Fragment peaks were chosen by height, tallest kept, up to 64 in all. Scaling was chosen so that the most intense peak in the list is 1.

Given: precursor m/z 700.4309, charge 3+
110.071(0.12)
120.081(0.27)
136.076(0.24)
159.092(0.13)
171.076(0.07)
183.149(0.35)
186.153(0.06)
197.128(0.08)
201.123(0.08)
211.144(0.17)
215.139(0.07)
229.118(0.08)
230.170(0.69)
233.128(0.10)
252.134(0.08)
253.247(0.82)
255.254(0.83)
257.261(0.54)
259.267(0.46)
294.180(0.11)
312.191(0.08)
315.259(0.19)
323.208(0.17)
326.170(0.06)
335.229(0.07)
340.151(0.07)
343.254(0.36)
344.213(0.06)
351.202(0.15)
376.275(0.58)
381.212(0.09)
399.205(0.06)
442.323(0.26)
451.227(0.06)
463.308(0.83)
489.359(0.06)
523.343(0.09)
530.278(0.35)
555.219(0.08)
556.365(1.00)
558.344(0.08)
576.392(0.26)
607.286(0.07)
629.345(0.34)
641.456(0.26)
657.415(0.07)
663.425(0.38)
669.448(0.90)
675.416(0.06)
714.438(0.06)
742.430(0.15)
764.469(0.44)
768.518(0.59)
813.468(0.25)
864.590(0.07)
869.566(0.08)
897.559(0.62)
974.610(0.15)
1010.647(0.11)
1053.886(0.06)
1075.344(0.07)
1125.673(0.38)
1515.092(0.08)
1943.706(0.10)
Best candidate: (tmt)-IVNLVEIDPLTSLSK(tmt)
Match probability: 99%
Mods: a TMT 6/10/11-plex tag on the N-terminus and a TMT 6/10/11-plex tag on K15
Formula: C90[13C]8H169N19[15N]2O28
Precursor mass error: +2.6 ppm
Cleavages seen: 13 of 14
Source protein: U2A'/phosphoprotein 32 family A C-terminal domain-containing protein (KIW84_011342, A0A9D5BEG5)
Location: 138-152
Measured neutral mass: 2098.271 Da
Interpreted peaks: 376.275 -> y1, 463.308 -> y2, 576.392 -> y3, 663.425 -> y4, 764.469 -> y5, 974.610 -> y7, 343.254 -> b1, 442.323 -> b2, 556.365 -> b3, 669.448 -> b4, 768.518 -> b5, 897.559 -> b6, 1010.647 -> b7, 1125.673 -> b8, 323.208 -> y4-H2O^2, 315.259 -> a1, 641.456 -> a4, 869.566 -> a6, 183.149 -> internal PL-CO, 197.128 -> internal LT-H2O, 201.123 -> internal SL, 211.144 -> internal PL, 215.139 -> internal LT, 229.118 -> internal VE, 294.180 -> internal PLT-H2O, 312.191 -> internal PLT, 326.170 -> internal IDP, 230.170 -> intact tag

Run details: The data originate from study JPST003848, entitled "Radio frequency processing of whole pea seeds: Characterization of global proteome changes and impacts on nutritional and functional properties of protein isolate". Derived from Lathyrus oleraceus subsp. oleraceus. Experimental condition: material: seed protein isolate. Enzyme: trypsin. Instrument = Q Exactive.